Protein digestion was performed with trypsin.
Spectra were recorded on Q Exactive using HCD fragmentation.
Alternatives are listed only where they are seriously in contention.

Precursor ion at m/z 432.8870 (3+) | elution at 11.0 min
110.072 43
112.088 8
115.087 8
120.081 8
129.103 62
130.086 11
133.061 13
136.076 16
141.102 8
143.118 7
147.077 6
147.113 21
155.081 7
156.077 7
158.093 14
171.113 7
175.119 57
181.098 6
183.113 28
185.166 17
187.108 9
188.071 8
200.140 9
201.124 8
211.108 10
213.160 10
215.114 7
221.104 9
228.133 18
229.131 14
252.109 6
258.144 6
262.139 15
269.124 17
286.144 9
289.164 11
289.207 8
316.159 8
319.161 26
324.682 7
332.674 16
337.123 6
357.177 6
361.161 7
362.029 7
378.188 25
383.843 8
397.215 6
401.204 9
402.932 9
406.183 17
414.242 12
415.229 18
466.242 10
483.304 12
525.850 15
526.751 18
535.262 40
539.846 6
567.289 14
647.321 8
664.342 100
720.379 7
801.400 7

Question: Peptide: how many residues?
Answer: Residue count: 11.

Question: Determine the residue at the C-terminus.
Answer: Arginine, symbol R.

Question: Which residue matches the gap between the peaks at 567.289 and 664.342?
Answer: The residue matching the gap of 97.053 is proline (P), residue mass 97.053.

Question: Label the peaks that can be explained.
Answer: 110.072 = Imm-H | 112.088 = Imm-R-17 | 136.076 = Imm-Y | 155.081 = internal PG | 158.093 = y1-17 | 175.119 = y1 | 200.140 = a2 | 211.108 = b2-17 | 228.133 = b2 | 252.109 = internal NH | 269.124 = internal NPG | 332.674 = y5^2 | 357.177 = y9^3 | 401.204 = y6^2 | 406.183 = internal PGNH | 466.242 = y3 | 526.751 = y9-17^2 | 535.262 = y9^2 | 567.289 = y4 | 647.321 = y5-17 | 664.342 = y5 | 801.400 = y6

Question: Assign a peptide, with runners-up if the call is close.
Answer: INPGNHPTYQR, 0.99